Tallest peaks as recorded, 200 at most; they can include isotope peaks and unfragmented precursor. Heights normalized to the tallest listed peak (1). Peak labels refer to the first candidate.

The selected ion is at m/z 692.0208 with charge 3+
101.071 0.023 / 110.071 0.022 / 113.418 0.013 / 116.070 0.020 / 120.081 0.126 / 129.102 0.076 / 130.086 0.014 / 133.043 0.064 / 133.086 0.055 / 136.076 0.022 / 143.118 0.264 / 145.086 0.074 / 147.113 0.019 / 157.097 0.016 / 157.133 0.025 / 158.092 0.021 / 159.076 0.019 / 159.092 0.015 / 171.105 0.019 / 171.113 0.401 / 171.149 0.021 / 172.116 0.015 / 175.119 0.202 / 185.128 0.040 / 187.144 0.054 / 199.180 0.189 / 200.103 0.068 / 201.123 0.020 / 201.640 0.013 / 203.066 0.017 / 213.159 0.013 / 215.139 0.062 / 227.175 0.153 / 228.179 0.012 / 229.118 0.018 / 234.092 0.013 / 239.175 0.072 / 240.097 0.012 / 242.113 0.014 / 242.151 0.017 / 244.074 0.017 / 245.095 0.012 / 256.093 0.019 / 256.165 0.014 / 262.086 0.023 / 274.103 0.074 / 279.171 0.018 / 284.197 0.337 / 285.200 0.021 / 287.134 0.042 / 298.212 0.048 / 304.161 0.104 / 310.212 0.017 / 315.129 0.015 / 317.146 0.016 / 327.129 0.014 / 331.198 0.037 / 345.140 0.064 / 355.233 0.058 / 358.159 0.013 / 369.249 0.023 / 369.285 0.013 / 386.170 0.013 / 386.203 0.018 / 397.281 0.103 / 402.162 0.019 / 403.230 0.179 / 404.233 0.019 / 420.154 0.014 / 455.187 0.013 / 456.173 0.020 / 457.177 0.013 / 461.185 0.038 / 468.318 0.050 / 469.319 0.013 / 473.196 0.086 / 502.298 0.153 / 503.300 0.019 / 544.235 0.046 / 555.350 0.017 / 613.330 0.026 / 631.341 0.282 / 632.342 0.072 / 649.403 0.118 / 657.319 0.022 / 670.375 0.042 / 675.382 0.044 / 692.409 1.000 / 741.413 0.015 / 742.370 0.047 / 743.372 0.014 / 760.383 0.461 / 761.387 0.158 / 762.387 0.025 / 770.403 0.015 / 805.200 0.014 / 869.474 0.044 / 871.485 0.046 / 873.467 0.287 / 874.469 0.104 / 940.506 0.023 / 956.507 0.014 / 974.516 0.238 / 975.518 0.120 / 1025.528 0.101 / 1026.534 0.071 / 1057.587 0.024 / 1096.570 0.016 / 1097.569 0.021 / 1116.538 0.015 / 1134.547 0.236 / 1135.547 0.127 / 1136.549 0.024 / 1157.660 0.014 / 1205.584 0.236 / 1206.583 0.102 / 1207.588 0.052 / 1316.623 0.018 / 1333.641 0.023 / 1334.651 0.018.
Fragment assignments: 101.071 is Imm-Q; 133.043 is Imm-C(cam); 143.118 is a2; 157.133 is internal LA-28; 158.092 is y1-17; 159.076 is internal AS; 171.113 is b2; 172.116 is b2 M+1; 175.119 is y1; 185.128 is internal LA; 187.144 is internal TL-28; 199.180 is internal LL-28; 200.103 is internal AQ; 201.123 is internal EV-28; 203.066 is internal SD; 213.159 is internal VL; 215.139 is internal TL; 227.175 is internal LL; 228.179 is internal LL M+1; 229.118 is internal EV; 234.092 is internal C[+57.0215]T-28; 244.074 is internal C[+57.0215]T-18; 256.093 is internal ASD-18; 262.086 is internal C[+57.0215]T; 274.103 is internal ASD; 284.197 is b3; 285.200 is b3 M+1; 287.134 is y2-17; 298.212 is internal LLA; 304.161 is y2; 315.129 is internal DAQ; 345.140 is internal ASDA; 358.159 is internal EEV; 369.285 is a4; 386.170 is internal DAQA; 386.203 is y3-17; 397.281 is b4; 402.162 is internal SDAQ; 403.230 is y3; 404.233 is y3 M+1; 461.185 is internal QAC[+57.0215]T; 468.318 is b5; 469.319 is b5 M+1; 502.298 is y4; 503.300 is y4 M+1; 555.350 is b6; 613.330 is y5-18; 631.341 is y5; 632.342 is y5 M+1; 670.375 is b7; 741.413 is b8; 742.370 is y6-18; 743.372 is y6-18 M+1; 760.383 is y6; 761.387 is y6 M+1; 762.387 is y6 M+2; 869.474 is b9; 873.467 is y7; 874.469 is y7 M+1; 940.506 is b10; 956.507 is y8-18; 974.516 is y8; 975.518 is y8 M+1; 1116.538 is y9-18; 1134.547 is y9; 1135.547 is y9 M+1; 1136.549 is y9 M+2; 1205.584 is y10; 1206.583 is y10 M+1; 1207.588 is y10 M+2; 1316.623 is y11-17; 1333.641 is y11; 1334.651 is y11 M+1
ID: AVLLASDAQAC[+57.0215]TLEEVVER
Reliability: 99%
Chemical formula: C87H148N24O32S; Calculated mass: 2073.0412 Da; Mass error: -0.3 ppm; Intensity explained: 70%; From protein: Inverted formin-2 (Inf2, Q0GNC1); Location: 322-340

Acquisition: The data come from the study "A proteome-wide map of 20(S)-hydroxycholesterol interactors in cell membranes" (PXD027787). organism=Mus musculus. The digesting enzyme was trypsin. Fragmentation used: HCD.